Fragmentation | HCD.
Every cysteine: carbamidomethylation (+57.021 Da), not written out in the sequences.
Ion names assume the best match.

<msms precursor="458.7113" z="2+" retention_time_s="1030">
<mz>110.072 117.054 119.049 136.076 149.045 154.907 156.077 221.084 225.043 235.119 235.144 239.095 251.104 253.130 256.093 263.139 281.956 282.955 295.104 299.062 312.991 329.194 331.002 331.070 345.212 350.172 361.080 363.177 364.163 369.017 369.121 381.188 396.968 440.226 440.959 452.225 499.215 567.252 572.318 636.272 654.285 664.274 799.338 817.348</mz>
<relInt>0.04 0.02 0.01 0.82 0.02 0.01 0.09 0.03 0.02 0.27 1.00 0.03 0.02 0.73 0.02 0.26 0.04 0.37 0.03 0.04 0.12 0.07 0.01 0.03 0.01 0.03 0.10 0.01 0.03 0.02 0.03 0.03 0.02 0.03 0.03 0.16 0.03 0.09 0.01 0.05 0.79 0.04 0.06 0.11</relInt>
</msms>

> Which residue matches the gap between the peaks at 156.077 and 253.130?
The residue mass of proline (P) is 97.053, which matches the gap of 97.053.

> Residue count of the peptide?
Length: 8 residues.

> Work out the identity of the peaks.
156.077 -> y1 +H; 253.130 -> y2 +P; 381.188 -> y3 +Q; 452.225 -> y4 +A; 567.252 -> y5 +D; 654.285 -> y6 +S; 817.348 -> y7 +Y; 263.139 -> b2 +VY; 350.172 -> b3 +S; 235.119 -> y2-H2O; 363.177 -> y3-H2O; 364.163 -> y3-NH3; 636.272 -> y6-H2O; 799.338 -> y7-H2O; 235.144 -> a2; 251.104 -> internal YS; 110.072 -> imm. H; 136.076 -> imm. Y

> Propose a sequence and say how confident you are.
  VYSDAQPH: firm

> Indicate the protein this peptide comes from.
Fibroblast growth factor receptor 3 (FGFR3, P22607), residues 277 to 284 (other genes whose proteins hold it: 2).

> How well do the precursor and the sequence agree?
With a calculated m/z of 458.7116, the error comes to -0.7 ppm.

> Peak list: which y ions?
y1, y2, y3, y4, y5, y6 and y7.